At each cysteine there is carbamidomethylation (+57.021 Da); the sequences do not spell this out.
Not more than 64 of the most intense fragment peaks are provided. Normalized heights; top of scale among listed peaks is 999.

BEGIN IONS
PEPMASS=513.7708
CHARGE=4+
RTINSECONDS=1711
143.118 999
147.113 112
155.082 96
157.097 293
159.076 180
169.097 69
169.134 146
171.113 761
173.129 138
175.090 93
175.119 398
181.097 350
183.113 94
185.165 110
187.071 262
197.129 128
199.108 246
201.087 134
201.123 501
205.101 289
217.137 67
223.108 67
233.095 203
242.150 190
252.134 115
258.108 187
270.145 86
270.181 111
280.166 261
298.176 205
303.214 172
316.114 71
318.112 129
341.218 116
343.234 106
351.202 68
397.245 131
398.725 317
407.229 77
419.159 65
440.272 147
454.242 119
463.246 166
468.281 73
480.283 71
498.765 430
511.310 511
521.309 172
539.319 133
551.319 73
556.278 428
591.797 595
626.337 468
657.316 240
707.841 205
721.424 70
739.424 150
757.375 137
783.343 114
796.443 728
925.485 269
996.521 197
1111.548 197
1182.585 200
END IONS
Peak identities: y1+ +R (175.119) | y2+ +K (303.214) | y3+ +H (440.272) | y4+ +A (511.310) | y5+ +D (626.337) | y7+ +GL (796.443) | y7++ (398.725) | y8+ +E (925.485) | y8++ (463.246) | y9+ +A (996.521) | y9++ (498.765) | y10+ +D (1111.548) | y10++ (556.278) | y11+ +A (1182.585) | y11++ (591.797) | y12++ +M (657.316) | y13++ +T (707.841) | y14++ +V (757.375) | b2+ +GL (171.113) | b3+ +A (242.150) | b6+ +PTV (539.319) | y8-H2O++ (454.242) | b6-H2O+ (521.309) | b8-H2O+ (721.424) | a2+ (143.118) | internal AD-CO (159.076) | internal AP (169.097) | internal TV-CO (173.129) | internal PT-H2O (181.097) | internal TV-H2O (183.113) | internal AD (187.071) | internal PT (199.108) | internal AE (201.087) | internal TV (201.123) | internal TM-CO (205.101) | internal TM (233.095) | internal APT-H2O (252.134) | internal ADA (258.108) | internal APT (270.145) | internal PTV-H2O (280.166) | internal PTV (298.176) | internal DAE (316.114) | internal MAD (318.112) | internal PTVV (397.245) | internal TMAD (419.159)
Suggested sequence: GLAPTVVTMADAEGLDAHKR
Reliability: 0.99
Modified residues: none
Molecular formula: C87H146N26O29S
Monoisotopic mass: 2051.0470 Da
Cleavages seen: 15 of 19
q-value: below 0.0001
Protein match: Histidinol dehydrogenase (hisD, B6EJ88)
Organism: Aliivibrio salmonicida

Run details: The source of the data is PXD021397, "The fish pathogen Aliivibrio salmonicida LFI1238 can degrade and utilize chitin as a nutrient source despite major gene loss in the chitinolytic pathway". The sample derives from Aliivibrio salmonicida LFI1238. Sample details: strain: LFI1238; medium: minimal medium with 1% beta-chitin as sole carbon source; time: mid-exponential phase. Cleavage enzyme: trypsin. Spectra were acquired by HCD fragmentation; the instrument was Q Exactive.